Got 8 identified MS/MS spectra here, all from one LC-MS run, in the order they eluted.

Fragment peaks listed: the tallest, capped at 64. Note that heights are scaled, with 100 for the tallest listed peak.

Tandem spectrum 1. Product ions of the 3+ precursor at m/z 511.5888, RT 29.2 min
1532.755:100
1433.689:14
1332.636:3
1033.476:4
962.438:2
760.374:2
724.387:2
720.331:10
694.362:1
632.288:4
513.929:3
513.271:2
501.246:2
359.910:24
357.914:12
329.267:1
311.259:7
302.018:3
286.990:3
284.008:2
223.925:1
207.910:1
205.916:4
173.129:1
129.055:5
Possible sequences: {"VTGNKASDKMYYR": "90%"}
Modified residues: none; Calculated mass: 1531.7453 Da; Taxon: Pseudomonas fluorescens
Assignments:
* 1532.755 = prec
* 1433.689 = y12
* 632.288 = y4
* 1033.476 = y8
* 1332.636 = y11
* 501.246 = y3
* 962.438 = y7
* 760.374 = y5
* 173.129 = a2

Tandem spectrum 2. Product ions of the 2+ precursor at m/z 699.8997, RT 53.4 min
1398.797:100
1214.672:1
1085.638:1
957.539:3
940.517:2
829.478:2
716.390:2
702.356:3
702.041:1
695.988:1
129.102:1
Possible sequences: {"ALEKQLEQLQAK": "90%"}
Modified residues: none; Calculated mass: 1397.7878 Da; Taxon: Pseudomonas fluorescens
Assignments:
* 1398.797 = prec
* 957.539 = y8
* 829.478 = y7
* 940.517 = b8
* 716.390 = y6
* 1085.638 = y9
* 129.102 = y1-H2O
* 1214.672 = y10

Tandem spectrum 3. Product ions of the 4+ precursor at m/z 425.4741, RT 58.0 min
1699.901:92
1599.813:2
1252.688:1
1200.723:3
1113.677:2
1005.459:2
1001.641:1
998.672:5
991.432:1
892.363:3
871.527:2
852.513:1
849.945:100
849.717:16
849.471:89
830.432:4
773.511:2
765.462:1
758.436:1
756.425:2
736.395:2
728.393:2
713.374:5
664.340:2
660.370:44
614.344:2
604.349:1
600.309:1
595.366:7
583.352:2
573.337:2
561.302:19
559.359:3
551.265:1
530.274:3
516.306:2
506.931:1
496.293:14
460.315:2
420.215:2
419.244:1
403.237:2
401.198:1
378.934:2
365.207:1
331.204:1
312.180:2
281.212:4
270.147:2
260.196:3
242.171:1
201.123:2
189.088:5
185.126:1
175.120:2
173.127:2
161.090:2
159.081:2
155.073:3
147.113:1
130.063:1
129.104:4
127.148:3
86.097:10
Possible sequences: {"VTYHNMTSGIVALHR": "90%"}
Modified residues: none; Calculated mass: 1697.8672 Da; Taxon: Pseudomonas fluorescens
Assignments:
* 849.945 = prec^2+
* 496.293 = y4
* 86.097 = L/I immonium
* 595.366 = y5
* 1599.813 = y14
* 173.127 = a2
* 175.120 = y1
* 201.123 = b2
* 312.180 = y2
* 991.432 = b9
* 765.462 = y7
* 852.513 = y8

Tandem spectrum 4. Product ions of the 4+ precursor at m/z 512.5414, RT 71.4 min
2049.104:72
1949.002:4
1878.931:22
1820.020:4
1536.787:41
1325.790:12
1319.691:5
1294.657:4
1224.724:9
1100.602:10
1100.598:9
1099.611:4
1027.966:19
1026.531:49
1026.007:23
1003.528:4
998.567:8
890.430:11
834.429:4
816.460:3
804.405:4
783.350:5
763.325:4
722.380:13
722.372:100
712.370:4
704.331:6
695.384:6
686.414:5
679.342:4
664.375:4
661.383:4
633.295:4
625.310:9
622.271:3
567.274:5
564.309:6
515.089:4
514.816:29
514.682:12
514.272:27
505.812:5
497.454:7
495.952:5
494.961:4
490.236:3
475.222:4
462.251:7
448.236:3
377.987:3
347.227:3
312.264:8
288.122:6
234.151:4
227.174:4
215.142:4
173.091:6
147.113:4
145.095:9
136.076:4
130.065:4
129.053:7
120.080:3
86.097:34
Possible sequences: {"ILTGDKVRVELTPYDLSK": "90%"}
Modified residues: none; Calculated mass: 2046.1361 Da; Taxon: Pseudomonas fluorescens
Assignments:
* 722.372 = y6
* 86.097 = L/I immonium
* 1325.790 = b12
* 625.310 = y5
* 1224.724 = b11
* 462.251 = y4
* 136.076 = Y immonium
* 147.113 = y1
* 227.174 = b2
* 347.227 = y3
Another precursor seems to contribute: TADPSKGFFPLSVHYQEK, charge 4, m/z 513.51; its peaks: b2 173.091, y4 567.274, y5 704.331, y7 890.430, y16 1878.931

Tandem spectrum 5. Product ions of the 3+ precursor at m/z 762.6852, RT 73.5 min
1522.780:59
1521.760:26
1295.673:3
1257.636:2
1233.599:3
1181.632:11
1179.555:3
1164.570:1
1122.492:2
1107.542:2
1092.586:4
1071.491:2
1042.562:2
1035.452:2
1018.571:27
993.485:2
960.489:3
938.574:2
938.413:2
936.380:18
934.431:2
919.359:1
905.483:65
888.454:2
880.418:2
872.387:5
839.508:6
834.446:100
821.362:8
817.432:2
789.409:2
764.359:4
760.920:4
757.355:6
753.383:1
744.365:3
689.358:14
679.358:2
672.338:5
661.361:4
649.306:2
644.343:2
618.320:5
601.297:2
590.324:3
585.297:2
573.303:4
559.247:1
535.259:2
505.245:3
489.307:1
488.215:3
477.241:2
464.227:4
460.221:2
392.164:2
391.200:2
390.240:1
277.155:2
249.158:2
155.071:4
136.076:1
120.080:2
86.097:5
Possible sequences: {"YLLVDGQGNFGSVDGDNAAAM(+15.99)R": "90%"}
Modified residues: oxidation on M21; Calculated mass: 2285.0383 Da; Taxon: Pseudomonas fluorescens
Assignments:
* 936.380 = y9
* 821.362 = y8
* 757.355 = y8-CH4SO
* 872.387 = y9-CH4SO
* 86.097 = L/I immonium
* 661.361 = b6
* 464.227 = y4
* 1233.599 = b12-H2O
* 960.489 = b9
* 1035.452 = y10
* 1107.542 = b10
* 249.158 = a2
* 649.306 = y6
* 277.155 = b2
* 535.259 = y5
* 789.409 = b7
* 120.080 = F immonium
* 1122.492 = y11
* 489.307 = b4
* 919.359 = y9-NH3
* 390.240 = b3
* 136.076 = Y immonium
* 1164.570 = b11

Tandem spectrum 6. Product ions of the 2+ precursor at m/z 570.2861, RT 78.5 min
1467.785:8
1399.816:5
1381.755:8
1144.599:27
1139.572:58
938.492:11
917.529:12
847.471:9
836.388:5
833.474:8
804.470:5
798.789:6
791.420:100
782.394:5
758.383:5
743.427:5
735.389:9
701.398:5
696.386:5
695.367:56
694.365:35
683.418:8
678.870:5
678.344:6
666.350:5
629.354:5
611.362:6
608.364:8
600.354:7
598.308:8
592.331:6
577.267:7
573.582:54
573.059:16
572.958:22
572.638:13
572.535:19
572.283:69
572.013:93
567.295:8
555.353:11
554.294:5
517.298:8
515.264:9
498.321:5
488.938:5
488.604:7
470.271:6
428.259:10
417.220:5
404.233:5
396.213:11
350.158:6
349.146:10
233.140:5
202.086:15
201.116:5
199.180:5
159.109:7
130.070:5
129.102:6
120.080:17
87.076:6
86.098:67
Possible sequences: {"SNFPPFAGFR": "90%"}
Modified residues: none; Calculated mass: 1138.5560 Da; Taxon: Pseudomonas fluorescens
Assignments:
* 791.420 = y7
* 694.365 = y6
* 120.080 = F immonium
* 202.086 = b2
* 938.492 = y8
* 396.213 = y7^2+
* 349.146 = b3

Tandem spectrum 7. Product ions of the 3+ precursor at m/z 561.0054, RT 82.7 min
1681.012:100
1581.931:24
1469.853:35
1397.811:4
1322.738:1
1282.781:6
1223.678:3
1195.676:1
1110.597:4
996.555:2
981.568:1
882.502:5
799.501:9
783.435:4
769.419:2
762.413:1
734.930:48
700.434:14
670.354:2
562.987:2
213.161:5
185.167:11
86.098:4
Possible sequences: {"VLADDRLVVGGLNLVK": "99%"}
Modified residues: none; Calculated mass: 1679.9934 Da; Taxon: Pseudomonas fluorescens
Assignments:
* 734.930 = y14^2+
* 1581.931 = y15
* 700.434 = y7
* 185.167 = a2
* 799.501 = y8
* 1282.781 = y12
* 213.161 = b2
* 882.502 = b8
* 783.435 = b7
* 86.098 = L/I immonium
* 1397.811 = y13
* 670.354 = b6
* 1322.738 = b13
* 981.568 = b9

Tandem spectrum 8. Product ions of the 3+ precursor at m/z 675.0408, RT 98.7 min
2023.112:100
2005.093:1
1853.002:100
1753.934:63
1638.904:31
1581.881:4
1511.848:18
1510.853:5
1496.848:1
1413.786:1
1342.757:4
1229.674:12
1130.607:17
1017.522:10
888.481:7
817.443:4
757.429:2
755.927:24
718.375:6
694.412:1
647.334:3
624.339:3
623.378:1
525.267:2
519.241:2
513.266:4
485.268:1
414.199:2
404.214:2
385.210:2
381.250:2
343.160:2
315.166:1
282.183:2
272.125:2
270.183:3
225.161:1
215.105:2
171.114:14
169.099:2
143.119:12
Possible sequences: {"AVVDGAPALVLEAVAKDAADK": "99%"}
Modified residues: none; Calculated mass: 2022.0997 Da; Taxon: Pseudomonas fluorescens
Assignments:
* 2023.112 = prec
* 1853.002 = y19
* 1753.934 = y18
* 1638.904 = y17
* 755.927 = y15^2+
* 1130.607 = y11
* 171.114 = b2
* 143.119 = a2
* 1229.674 = y12
* 1017.522 = y10
* 888.481 = y9
* 718.375 = y7
* 1510.853 = y15
* 1342.757 = y13
* 513.266 = b6
* 817.443 = y8
* 1581.881 = y16
* 270.183 = b3
* 647.334 = y6
* 385.210 = b4
* 282.183 = int PAL
* 519.241 = y5
* 343.160 = int VDGA
* 169.099 = int AP
* 272.125 = int VDG
* 381.250 = int PALV
* 404.214 = y4
* 215.105 = int VD
* 315.166 = y3-H2O
* 1413.786 = y14
* 623.378 = int PALVLE

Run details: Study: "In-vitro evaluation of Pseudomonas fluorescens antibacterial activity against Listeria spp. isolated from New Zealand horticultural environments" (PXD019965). Taxonomy: Pseudomonas fluorescens. Recorded for this sample: material: cells; medium: BHI broth; time: 24 h growth; extract: whole-cell lysate, tryptic digest. Proteins were proteolysed with trypsin. Instrument = TripleTOF 6600.